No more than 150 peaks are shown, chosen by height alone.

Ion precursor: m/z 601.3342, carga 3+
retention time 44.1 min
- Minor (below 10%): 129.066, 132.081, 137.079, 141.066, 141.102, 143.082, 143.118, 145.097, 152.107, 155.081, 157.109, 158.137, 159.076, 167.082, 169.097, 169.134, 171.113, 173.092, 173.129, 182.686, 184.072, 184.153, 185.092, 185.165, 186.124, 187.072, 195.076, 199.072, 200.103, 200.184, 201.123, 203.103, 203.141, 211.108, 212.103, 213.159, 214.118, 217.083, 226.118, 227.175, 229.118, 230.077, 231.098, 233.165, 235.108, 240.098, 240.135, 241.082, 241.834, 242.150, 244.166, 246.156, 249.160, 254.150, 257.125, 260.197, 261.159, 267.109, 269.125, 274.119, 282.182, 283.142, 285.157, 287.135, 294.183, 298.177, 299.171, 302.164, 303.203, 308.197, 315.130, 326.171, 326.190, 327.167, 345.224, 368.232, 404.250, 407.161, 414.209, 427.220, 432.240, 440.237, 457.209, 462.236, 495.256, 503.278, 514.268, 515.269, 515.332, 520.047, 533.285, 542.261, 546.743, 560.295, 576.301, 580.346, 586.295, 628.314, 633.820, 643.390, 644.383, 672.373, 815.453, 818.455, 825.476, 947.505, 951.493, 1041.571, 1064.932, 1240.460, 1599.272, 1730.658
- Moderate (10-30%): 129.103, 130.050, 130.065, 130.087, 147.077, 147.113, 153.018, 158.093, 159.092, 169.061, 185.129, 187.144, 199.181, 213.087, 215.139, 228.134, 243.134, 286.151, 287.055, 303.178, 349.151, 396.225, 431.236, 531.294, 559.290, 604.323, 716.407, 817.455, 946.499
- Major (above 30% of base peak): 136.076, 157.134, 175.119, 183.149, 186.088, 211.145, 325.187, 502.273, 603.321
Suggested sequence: LAPLNAYLETLTAQQR (99%)
Modifications: none | Elemental formula: C80H132N22O25 | Precursor mass error: +4.1 ppm | Explained intensity: 47% | Bond coverage: 11 of 15 | Protein match: Phosphoadenosine 5'-phosphosulfate reductase (cysH, A0ABD4QYU5) | Species: Vibrio anguillarum
Assignments:
* 136.076 = Imm-Y
* 137.079 = Imm-Y M+1
* 157.109 = y1-H2O
* 157.134 = a2
* 158.093 = y1-NH3
* 158.137 = a2 M+1
* 175.119 = y1
* 185.129 = b2
* 282.182 = b3
* 286.151 = y2-NH3
* 299.171 = internal-LNA
* 302.164 = y5^2
* 303.178 = y2
* 325.187 = internal-PLN
* 326.190 = internal-PLN M+1
* 349.151 = internal-NAY
* 396.225 = internal-APLN
* 414.209 = y3-NH3
* 431.236 = y3
* 432.240 = y3 M+1
* 462.236 = internal-LNAY
* 502.273 = y4
* 503.278 = y4 M+1
* 559.290 = internal-PLNAY
* 560.295 = internal-PLNAY M+1
* 580.346 = b6
* 586.295 = y5-NH3
* 603.321 = y5
* 604.323 = y5 M+1
* 672.373 = internal-PLNAYL
* 716.407 = y6
* 817.455 = y7
* 818.455 = y7 M+1
* 946.499 = y8
* 947.505 = y8 M+1
* 1041.571 = y9-H2O

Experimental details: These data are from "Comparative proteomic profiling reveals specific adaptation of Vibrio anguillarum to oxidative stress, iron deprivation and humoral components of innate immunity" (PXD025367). Organism: Vibrio anguillarum. Digestion: trypsin. Fragmentation by HCD; spectra measured on Q Exactive.